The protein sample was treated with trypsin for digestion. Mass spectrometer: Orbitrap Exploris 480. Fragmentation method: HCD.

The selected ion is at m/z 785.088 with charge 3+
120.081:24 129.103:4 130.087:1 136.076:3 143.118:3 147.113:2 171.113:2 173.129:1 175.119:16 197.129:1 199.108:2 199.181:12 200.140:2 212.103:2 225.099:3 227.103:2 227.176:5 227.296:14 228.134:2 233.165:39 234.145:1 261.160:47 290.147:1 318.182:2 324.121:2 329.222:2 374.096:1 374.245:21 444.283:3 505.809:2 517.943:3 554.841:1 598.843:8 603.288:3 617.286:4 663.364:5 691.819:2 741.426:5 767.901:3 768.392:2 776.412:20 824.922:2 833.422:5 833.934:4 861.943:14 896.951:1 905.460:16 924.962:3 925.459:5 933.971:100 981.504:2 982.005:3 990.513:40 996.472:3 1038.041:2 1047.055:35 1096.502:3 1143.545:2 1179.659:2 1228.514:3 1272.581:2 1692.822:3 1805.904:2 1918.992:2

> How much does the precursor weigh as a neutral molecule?
Evaluating 3 × (m/z − 1.00728) gives 2352.242 Da.

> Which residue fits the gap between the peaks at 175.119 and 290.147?
gap=115.028; residue=aspartate (D); residue mass=115.027

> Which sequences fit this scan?
#1 FILIGSGNPEEGELRPQLLDR 99%

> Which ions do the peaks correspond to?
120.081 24 immonium F
129.103 4 unknown
130.087 1 unknown
136.076 3 unknown
143.118 3 internal IG-CO
147.113 2 unknown
171.113 2 internal IG
173.129 1 unknown
175.119 16 y1
197.129 1 unknown
199.108 2 internal PE-CO
199.181 12 internal IL-CO
200.140 2 unknown
212.103 2 internal NP
225.099 3 unknown
227.103 2 internal PE
227.176 5 internal IL
227.296 14 unknown
228.134 2 unknown
233.165 39 a2
234.145 1 unknown
261.160 47 b2
290.147 1 y2
318.182 2 unknown
324.121 2 unknown
329.222 2 unknown
374.096 1 unknown
374.245 21 b3
444.283 3 unknown
505.809 2 y8++
517.943 3 unknown
554.841 1 unknown
598.843 8 y10++
603.288 3 unknown
617.286 4 unknown
663.364 5 y11++
691.819 2 unknown
741.426 5 y6
767.901 3 y13-NH3++
768.392 2 unknown
776.412 20 y13++
824.922 2 y14-NH3++
833.422 5 unknown
833.934 4 unknown
861.943 14 y15++
896.951 1 y16-NH3++
905.460 16 y16++
924.962 3 y17-H2O++
925.459 5 y17-NH3++
933.971 100 y17++
981.504 2 y18-H2O++
982.005 3 y18-NH3++
990.513 40 y18++
996.472 3 unknown
1038.041 2 y19-H2O++
1047.055 35 y19++
1096.502 3 unknown
1143.545 2 unknown
1179.659 2 y10-NH3
1228.514 3 unknown
1272.581 2 unknown
1692.822 3 unknown
1805.904 2 unknown
1918.992 2 unknown